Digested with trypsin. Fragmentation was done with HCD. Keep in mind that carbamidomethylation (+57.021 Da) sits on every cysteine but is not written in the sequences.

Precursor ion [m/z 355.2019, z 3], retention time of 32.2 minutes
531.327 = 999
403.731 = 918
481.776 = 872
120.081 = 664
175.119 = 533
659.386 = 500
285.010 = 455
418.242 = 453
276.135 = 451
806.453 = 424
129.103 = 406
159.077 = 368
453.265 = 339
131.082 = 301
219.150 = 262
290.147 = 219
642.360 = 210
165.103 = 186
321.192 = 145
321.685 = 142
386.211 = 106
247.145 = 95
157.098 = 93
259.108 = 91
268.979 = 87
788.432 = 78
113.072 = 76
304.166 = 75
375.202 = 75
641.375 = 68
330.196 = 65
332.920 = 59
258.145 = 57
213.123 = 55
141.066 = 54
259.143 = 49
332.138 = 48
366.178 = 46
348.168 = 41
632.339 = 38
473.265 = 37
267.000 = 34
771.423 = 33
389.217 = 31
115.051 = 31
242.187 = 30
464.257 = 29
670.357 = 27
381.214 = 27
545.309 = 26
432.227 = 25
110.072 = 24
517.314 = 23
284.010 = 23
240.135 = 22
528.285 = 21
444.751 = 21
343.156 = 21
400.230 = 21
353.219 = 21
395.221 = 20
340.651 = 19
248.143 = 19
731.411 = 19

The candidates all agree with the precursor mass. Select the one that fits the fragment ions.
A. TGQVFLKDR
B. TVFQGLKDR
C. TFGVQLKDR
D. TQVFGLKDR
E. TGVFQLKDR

Option E, TGVFQLKDR. Ion types: b and y; matched: 8 for A, 5 for B, 7 for C, 5 for D and 12 for E.

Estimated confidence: very strong, 99%
Fragment matches:
ion	m/z
y4	531.327
y6++	403.731
y8++	481.776
imm F	120.081
y1	175.119
y5	659.386
y3	418.242
int FQ	276.135
y6	806.453
int GV-CO	129.103
b2	159.077
y7++	453.265
a2	131.082
int VF-CO	219.150
y2	290.147
y5-NH3	642.360
y5-H2O++	321.192
y5-NH3++	321.685
int VF	247.145
int GV	157.098
int GVF	304.166
int VFQ	375.202
y5-H2O	641.375
y5++	330.196
b3	258.145
b2-H2O	141.066
y8-NH3++	473.265
int FQL	389.217
int LK	242.187
int GVFQ	432.227
int FQLK	517.314
b3-H2O	240.135
y7-NH3++	444.751
y3-H2O	400.230
y6-NH3++	395.221